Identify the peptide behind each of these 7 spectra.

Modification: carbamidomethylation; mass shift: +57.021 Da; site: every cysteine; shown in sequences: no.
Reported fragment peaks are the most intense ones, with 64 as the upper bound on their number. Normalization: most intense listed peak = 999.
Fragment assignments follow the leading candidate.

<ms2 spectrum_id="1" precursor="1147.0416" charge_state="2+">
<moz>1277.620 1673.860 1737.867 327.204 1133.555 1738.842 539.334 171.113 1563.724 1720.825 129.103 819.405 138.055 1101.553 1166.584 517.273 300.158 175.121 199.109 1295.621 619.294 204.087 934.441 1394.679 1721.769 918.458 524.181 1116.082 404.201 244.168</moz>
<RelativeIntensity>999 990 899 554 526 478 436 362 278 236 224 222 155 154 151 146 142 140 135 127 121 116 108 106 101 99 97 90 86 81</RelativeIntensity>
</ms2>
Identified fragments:
244.17: y2
404.20: y3
619.29: y5
819.41: y7
934.44: y8
1277.62: y11
171.11: b2
300.16: b3
129.10: y1-H2O
Leading candidate: VAEVDESGTQPFVDSLSQCPK (very likely)
Molecular formula: C97H153N25O37S
Explained intensity: 28%
Order not fixed by the main ion series: V1-A2, V4-Q10, P11-V13, S15-L16, S17-Q18, P20-K21

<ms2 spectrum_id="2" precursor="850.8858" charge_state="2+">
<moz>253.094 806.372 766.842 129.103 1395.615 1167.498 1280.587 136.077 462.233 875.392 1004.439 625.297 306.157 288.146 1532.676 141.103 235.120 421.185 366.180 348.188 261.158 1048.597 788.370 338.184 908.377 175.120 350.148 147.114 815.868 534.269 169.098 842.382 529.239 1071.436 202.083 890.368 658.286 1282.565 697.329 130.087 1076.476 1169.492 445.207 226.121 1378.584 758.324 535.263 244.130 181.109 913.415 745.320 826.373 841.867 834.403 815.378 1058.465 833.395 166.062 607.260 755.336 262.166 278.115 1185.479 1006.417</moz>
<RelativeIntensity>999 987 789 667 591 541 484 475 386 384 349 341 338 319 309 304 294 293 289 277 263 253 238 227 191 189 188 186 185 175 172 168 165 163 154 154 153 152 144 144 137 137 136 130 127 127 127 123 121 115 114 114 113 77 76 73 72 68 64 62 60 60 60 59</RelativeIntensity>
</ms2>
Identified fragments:
147.11: y1
261.16: y2
348.19: y3
462.23: y4
625.30: y5
788.37: y6
875.39: y7
1004.44: y8
1167.50: y9
1280.59: y10
1395.62: y11
1532.68: y12
766.84: y12^2+
815.38: y13^2+
169.10: b2
306.16: b3
421.19: b4
534.27: b5
697.33: b6
826.37: b7
913.42: b8
1076.48: b9
129.10: y1-H2O
130.09: y1-NH3
244.13: y2-NH3
445.21: y4-NH3
1378.58: y11-NH3
758.32: y12-NH3^2+
806.37: y13-H2O^2+
288.15: b3-H2O
1058.47: b9-H2O
141.10: a2
842.38: precursor-NH3^2+
202.08: NS internal
235.12: PH internal
253.09: HD internal
278.12: YN internal
350.15: PHD internal
366.18: HDL internal
755.34: PHDLYE internal
136.08: immonium Y
Leading candidate: APHDLYESYYNSNK (near certain)
Molecular formula: C76H105N19O26
Explained intensity: 80%
Order not fixed by the main ion series: none

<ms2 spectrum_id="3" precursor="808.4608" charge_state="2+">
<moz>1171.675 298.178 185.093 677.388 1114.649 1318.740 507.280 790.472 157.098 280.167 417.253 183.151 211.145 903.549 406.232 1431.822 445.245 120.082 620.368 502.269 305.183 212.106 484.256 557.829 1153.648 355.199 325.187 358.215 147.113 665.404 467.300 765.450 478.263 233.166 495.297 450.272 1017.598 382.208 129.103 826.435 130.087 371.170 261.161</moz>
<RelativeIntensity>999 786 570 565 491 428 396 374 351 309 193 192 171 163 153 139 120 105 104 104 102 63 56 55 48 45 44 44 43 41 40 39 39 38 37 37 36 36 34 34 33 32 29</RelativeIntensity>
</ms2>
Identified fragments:
147.11: y1
305.18: y3
406.23: y4
507.28: y5
620.37: y6
677.39: y7
790.47: y8
903.55: y9
1017.60: y10
1114.65: y11
557.83: y11^2+
1171.68: y12
1318.74: y13
1431.82: y14
185.09: b2
298.18: b3
445.25: b4
502.27: b5
129.10: y1-H2O
130.09: y1-NH3
1153.65: y12-H2O
280.17: b3-H2O
484.26: b5-H2O
157.10: a2
417.25: a4
183.15: PL-CO internal
211.15: PL internal
212.11: PN internal
233.17: LF-CO internal
261.16: LF internal
325.19: PNL internal
358.22: PLF internal
382.21: GPNL internal
495.30: PNLLG internal
120.08: immonium F
Leading candidate: SPLFGPNLLGITTGTK (near certain)
Molecular formula: C74H122N18O22
Explained intensity: 96%
Order not fixed by the main ion series: S1-P2, G14-T15

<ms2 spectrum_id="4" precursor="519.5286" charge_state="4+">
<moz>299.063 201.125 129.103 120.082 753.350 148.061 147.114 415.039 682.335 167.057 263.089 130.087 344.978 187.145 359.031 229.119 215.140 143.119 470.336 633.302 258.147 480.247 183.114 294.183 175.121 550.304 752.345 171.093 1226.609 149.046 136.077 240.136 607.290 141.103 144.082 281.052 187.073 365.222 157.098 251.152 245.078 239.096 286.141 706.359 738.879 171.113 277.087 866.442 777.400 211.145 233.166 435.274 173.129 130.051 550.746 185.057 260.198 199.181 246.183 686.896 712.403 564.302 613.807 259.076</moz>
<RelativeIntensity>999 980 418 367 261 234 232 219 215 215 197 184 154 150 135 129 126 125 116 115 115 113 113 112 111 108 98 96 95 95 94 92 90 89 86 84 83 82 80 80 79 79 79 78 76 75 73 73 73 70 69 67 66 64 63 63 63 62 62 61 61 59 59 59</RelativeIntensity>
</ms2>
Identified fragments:
147.11: y1
246.18: y2
712.40: y6
1226.61: y11
613.81: y11^2+
682.34: y12^2+
738.88: y13^2+
564.30: y15^3+
229.12: b2
286.14: b3
129.10: y1-H2O
130.09: y1-NH3
215.14: y4-NH3^2+
201.13: a2
258.15: a3
Leading candidate: DLGVTILHGDLNDHESLVK (very likely)
Molecular formula: C90H147N25O31
Explained intensity: 32%
Order not fixed by the main ion series: D1-L2, T5-I6, G9-D13, H14-L17

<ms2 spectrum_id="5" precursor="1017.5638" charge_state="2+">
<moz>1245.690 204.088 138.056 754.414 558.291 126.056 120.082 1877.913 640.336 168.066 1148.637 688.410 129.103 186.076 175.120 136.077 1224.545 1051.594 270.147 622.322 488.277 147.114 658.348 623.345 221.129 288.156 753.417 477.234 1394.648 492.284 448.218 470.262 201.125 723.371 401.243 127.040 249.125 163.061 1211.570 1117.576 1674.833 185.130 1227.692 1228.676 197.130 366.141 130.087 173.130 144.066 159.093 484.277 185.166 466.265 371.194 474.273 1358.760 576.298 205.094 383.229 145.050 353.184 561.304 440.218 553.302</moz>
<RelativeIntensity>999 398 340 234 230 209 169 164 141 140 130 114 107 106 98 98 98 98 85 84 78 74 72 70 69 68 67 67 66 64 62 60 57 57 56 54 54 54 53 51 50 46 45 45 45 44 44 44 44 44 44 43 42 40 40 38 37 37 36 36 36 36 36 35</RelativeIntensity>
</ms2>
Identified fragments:
147.11: y1
558.29: y5
754.41: y7
1051.59: y10
1148.64: y11
1245.69: y12
623.35: y12^2+
1358.76: y13
288.16: b3
401.24: b4
488.28: b5
129.10: y1-H2O
130.09: y1-NH3
201.13: y2-NH3
640.34: y6-NH3
1227.69: y12-H2O
1228.68: y12-NH3
270.15: b3-H2O
383.23: b4-H2O
470.26: b5-H2O
658.35: b7-H2O
197.13: PV internal
440.22: VPEN internal
492.28: PPPSL internal
Leading candidate: SSLLSSTLPPPSLPVPENAK (near certain)
Molecular formula: C91H152N22O30
Explained intensity: 46%
Order not fixed by the main ion series: S1-L3, S6-T7, P11-L13, P14-V15, P16-A19

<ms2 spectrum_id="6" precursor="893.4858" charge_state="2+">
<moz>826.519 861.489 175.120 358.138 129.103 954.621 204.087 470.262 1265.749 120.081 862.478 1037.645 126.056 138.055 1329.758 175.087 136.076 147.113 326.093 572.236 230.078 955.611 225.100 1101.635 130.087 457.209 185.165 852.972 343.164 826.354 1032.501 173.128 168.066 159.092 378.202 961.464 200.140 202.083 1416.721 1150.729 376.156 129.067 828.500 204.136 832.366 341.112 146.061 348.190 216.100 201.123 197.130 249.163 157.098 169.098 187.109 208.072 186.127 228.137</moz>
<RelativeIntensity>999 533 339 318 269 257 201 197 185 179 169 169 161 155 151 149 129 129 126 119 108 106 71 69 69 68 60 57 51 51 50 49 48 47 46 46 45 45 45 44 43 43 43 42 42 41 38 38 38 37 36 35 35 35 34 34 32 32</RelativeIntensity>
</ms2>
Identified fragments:
175.12: y1
826.52: y8
954.62: y9
1101.64: y10
1329.76: y12
230.08: b2
358.14: b3
457.21: b4
572.24: b5
832.37: b7
341.11: b3-NH3
202.08: a2
861.49: precursor-CH4SO^2+
343.16: DQV internal
376.16: DLM[+15.9949] internal
Leading candidate: NDQVDLM[+15.9949]KPGATVILR (near certain)
Molecular formula: C76H132N22O25S
Explained intensity: 47%
Protein match: Uncharacterized protein At4g28440 (At4g28440, O49453)
Order not fixed by the main ion series: N1-D2, P9-L15

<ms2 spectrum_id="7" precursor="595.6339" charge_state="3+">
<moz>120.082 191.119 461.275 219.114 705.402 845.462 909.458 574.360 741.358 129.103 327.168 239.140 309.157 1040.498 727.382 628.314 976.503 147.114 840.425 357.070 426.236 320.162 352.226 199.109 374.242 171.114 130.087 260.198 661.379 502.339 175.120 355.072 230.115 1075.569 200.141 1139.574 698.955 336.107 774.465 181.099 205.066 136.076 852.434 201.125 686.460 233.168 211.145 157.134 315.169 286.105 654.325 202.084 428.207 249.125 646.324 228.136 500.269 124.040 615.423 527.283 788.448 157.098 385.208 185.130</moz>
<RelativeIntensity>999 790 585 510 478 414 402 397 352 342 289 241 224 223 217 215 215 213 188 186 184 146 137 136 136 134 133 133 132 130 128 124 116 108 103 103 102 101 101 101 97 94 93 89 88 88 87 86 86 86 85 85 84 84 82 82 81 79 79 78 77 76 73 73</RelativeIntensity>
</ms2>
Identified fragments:
147.11: y1
260.20: y2
374.24: y3
461.28: y4
574.36: y5
705.40: y6
852.43: y7
909.46: y8
1040.50: y9
1139.57: y10
219.11: b2
320.16: b3
646.32: b6
129.10: y1-H2O
130.09: y1-NH3
845.46: y8-CH4SO
976.50: y9-CH4SO
1075.57: y10-CH4SO
628.31: b6-H2O
727.38: b7-H2O
191.12: a2
171.11: TP-CO internal
181.10: TP-H2O internal
199.11: TP internal
200.14: QV-CO internal
201.13: LS internal
202.08: SN internal
205.07: GM[+15.9949] internal
228.14: QV internal
230.12: TQ internal
249.13: FT internal
309.16: PTQ-H2O internal
315.17: LSN internal
327.17: PTQ internal
336.11: MGM[+15.9949] internal
426.24: PTQV internal
120.08: immonium F
Leading candidate: AFTPTQVMGM[+15.9949]MLSNLK (very likely)
Molecular formula: C77H129N19O23S3
Explained intensity: 74%
Order not fixed by the main ion series: A1-F2, P4-Q6

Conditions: The sample analysed here came from Arabidopsis thaliana. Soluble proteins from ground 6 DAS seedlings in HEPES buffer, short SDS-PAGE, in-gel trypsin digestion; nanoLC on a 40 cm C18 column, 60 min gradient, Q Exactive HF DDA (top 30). Protein cleavage by trypsin.